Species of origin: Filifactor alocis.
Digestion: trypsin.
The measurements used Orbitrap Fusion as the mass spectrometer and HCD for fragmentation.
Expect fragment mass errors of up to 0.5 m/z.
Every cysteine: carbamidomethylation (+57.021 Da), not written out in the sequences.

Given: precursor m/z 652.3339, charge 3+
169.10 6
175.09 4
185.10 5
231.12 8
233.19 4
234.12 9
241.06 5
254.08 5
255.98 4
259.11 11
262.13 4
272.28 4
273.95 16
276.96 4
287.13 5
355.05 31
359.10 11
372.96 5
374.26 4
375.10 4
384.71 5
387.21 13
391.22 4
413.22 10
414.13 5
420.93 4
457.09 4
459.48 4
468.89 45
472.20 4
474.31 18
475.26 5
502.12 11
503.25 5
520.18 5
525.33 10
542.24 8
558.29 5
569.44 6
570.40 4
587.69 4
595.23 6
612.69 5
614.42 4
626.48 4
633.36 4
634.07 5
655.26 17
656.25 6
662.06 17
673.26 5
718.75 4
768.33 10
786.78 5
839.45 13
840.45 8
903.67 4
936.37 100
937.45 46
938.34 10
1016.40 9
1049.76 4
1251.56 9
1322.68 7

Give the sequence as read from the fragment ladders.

Charge 3+ and m/z 652.3339 put the neutral mass of the precursor at 1953.980 Da.

The y series goes from the C-terminus, and its starting value is water plus a proton (19.018):
y1 175.09: +156.07 = R
y3 413.22: +238.13 = a gap that could be H + T
y4 542.24: +129.02 = E
y5 655.26: +113.02 = L/I
y6 768.33: +113.07 = L/I
y7 839.45: +71.12 = A
y8 936.37: +96.92 = P
y(n) 1251.56: +315.19 = a gap that could be E + W
y(n) 1322.68: +71.12 = A
From the final y ion to the full peptide (MH+): 632.31 = residues left unassigned

The b ions, taken from the N-terminus, build up from a proton (1.007):
b2 259.11: +258.10 = perhaps E + E
b3 372.96: +113.85 = N
b4 520.18: +147.22 = F
b5 633.36: +113.18 = L/I

So far the sequence reads <gap 258.10>NFLA<gap 315.19>PALLE<gap 238.13>R, with masses in place of the unread parts. L is written for L/I.

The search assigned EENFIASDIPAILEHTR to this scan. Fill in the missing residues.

EE accounts for the 258.10 gap (calc. 258.085).
SDI accounts for the 315.19 gap (calc. 315.143).
HT accounts for the 238.13 gap (calc. 238.107).
Its calculated mass is 1953.980 Da, and the precursor gives 1953.980.

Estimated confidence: almost certain
Peak identities:
175.09,y1
413.22,y3
542.24,y4
655.26,y5
768.33,y6
384.71,y6^2
839.45,y7
936.37,y8
468.89,y8^2
525.33,y9^2
1251.56,y11
626.48,y11^2
1322.68,y12
662.06,y12^2
259.11,b2
372.96,b3
520.18,b4
633.36,b5
241.06,b2-18
355.05,b3-18
502.12,b4-18
231.12,a2
656.25,y5 13C
937.45,y8 13C